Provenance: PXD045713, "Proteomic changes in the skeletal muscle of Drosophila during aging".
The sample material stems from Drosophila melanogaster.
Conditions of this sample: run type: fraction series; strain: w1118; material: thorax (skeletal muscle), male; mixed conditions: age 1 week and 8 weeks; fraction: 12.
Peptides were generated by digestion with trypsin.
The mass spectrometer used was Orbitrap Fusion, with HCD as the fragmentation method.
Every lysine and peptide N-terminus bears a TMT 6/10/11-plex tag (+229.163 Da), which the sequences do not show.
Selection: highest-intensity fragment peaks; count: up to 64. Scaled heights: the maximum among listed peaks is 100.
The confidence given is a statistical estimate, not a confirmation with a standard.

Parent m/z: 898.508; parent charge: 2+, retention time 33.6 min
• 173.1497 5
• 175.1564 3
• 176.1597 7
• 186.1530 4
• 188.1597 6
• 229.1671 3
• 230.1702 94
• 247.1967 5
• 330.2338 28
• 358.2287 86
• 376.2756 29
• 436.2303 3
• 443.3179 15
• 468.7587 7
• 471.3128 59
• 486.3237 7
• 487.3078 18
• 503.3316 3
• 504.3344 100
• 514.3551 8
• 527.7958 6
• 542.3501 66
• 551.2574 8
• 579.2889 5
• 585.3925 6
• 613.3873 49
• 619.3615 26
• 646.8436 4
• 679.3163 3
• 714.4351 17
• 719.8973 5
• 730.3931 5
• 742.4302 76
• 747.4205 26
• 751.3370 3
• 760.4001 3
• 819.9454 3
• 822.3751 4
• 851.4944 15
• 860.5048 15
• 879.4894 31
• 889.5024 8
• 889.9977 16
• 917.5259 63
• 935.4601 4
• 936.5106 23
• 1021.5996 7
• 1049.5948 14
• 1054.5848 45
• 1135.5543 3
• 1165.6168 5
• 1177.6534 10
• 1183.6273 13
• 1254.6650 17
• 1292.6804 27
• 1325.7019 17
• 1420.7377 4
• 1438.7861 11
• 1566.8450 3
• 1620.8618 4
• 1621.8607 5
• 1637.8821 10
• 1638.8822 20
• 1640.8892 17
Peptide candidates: {"QLAAEHGLQDQK": "99%"}
Modified residues: only the fixed ones; Calculated monoisotopic mass: 1794.9994 Da; Backbone bonds with an ion: 11 of 11; Measured neutral mass: 1795.001 Da
Identified fragments: 230.17: cleaved tag | 330.23: a1 | 358.23: b1 | 376.28: y1 | 436.23: HGLQ internal | 443.32: a2 | 468.76: b7^2 | 471.31: b2 | 486.32: y2-H2O | 487.31: y2-NH3 | 504.33: y2 | 514.36: a3 | 527.80: y7^2 | 542.35: b3 | 585.39: a4 | 613.39: b4 | 619.36: y3 | 646.84: b10^2 | 714.44: a5 | 719.90: y11^2 | 730.39: y4-NH3 | 742.43: b5 | 747.42: y4 | 851.49: a6 | 860.50: y5 | 879.49: b6 | 889.50: precursor-H2O^2 | 890.00: precursor-NH3^2 | 917.53: y6 | 936.51: b7 | 1021.60: a8 | 1049.59: b8 | 1054.58: y7 | 1165.62: y8-H2O | 1177.65: b9 | 1183.63: y8 | 1254.67: y9 | 1292.68: b10 | 1325.70: y10 | 1420.74: b11 | 1438.79: y11